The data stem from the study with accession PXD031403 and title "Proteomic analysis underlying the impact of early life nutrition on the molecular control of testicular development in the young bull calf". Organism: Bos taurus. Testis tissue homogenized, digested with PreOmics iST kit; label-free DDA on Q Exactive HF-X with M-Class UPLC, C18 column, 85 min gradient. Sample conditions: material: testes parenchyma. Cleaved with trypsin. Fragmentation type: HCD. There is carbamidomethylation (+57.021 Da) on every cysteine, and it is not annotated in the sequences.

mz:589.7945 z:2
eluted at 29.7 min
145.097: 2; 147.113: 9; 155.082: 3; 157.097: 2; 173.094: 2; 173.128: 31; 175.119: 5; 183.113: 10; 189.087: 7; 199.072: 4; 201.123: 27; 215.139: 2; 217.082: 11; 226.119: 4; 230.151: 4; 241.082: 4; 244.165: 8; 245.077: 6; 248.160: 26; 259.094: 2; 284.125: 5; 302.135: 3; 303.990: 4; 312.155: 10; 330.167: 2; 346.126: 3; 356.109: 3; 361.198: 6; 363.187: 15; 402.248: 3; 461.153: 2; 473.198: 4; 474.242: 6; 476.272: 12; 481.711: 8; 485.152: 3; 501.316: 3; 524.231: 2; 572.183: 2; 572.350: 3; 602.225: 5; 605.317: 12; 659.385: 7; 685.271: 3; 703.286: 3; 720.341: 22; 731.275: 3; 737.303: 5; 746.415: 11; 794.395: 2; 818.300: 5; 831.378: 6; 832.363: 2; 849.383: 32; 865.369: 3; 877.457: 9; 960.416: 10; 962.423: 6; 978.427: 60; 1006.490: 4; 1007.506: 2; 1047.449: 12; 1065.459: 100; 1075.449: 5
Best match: ATEMSSAVVQR, probability 90%
Theoretical neutral mass: 1177.5761 Da
Share of listed intensity explained: 10%
Protein: Formin-binding protein 4 (FNBP4, F1MD78)
Position in protein: 796-806
Residues whose order the peaks leave open: A1-T2, V9-Q10
Peak identities: y7 at 746.42 | y8 at 877.46 | y6 at 659.39 | y1 at 175.12 | b3-H2O at 284.13 | y9 at 1006.49 | y4 at 501.32 | b2-H2O at 155.08 | y3 at 402.25 | y5 at 572.35 | b3 at 302.14 | a2 at 145.10 | b2 at 173.09
Likely also present: ISEEDELDTK (2+), giving y1 at 147.11 | b2 at 201.12 | y2 at 248.16 | b3 at 330.17 | y3 at 363.19 | y4 at 476.27 | y5 at 605.32 | y6 at 720.34 | y7 at 849.38 | y8 at 978.43 | y9 at 1065.46